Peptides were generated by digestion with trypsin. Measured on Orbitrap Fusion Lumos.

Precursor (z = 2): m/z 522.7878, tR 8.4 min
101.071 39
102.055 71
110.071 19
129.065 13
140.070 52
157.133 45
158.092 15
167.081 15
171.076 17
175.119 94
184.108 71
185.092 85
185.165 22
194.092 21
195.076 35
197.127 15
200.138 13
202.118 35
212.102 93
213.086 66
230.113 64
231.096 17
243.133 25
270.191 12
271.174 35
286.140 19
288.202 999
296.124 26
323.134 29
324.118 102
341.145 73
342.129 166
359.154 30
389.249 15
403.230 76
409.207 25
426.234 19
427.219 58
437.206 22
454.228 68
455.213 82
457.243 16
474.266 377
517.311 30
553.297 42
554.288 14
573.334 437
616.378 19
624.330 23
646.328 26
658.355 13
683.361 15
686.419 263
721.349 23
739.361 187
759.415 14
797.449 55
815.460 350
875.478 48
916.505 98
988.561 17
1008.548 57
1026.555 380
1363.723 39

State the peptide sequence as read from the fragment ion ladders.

Precursor m/z = 522.7878, charge = 2+, neutral mass = 1043.561 Da.

y ions: C-terminus first, starting mass water plus a proton (19.018):
y1 175.119: +156.101 = R
y2 288.202: +113.083 = L/I
y3 403.230: +115.028 = D
y4 474.266: +71.036 = A
y5 573.334: +99.068 = V
y6 686.419: +113.085 = L/I
y7 815.460: +129.041 = E
y8 916.505: +101.045 = T
End of the y ladder to MH+: 128.06 = Q

b series, N-terminal residue first, counted from a proton (1.007):
b2 230.113: +229.106 = maybe Q + T; order not shown
b3 359.154: +129.041 = E

The spectrum is assigned to QTELVADLR, calculated mass 1043.561 Da. These steps cannot tell L from I.

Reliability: firm
Peaks accounted for:
m/z 175.119: y1
m/z 288.202: y2
m/z 403.230: y3
m/z 474.266: y4
m/z 573.334: y5
m/z 686.419: y6
m/z 815.460: y7
m/z 916.505: y8
m/z 230.113: b2
m/z 359.154: b3
m/z 158.092: y1-NH3
m/z 270.191: y2-H2O
m/z 271.174: y2-NH3
m/z 457.243: y4-NH3
m/z 797.449: y7-H2O
m/z 212.102: b2-H2O
m/z 213.086: b2-NH3
m/z 341.145: b3-H2O
m/z 342.129: b3-NH3
m/z 454.228: b4-H2O
m/z 455.213: b4-NH3
m/z 553.297: b5-H2O
m/z 624.330: b6-H2O
m/z 739.361: b7-H2O
m/z 101.071: a1
m/z 202.118: a2
m/z 231.096: internal-TE
m/z 243.133: internal-EL
m/z 286.140: internal-VAD
m/z 102.055: immonium E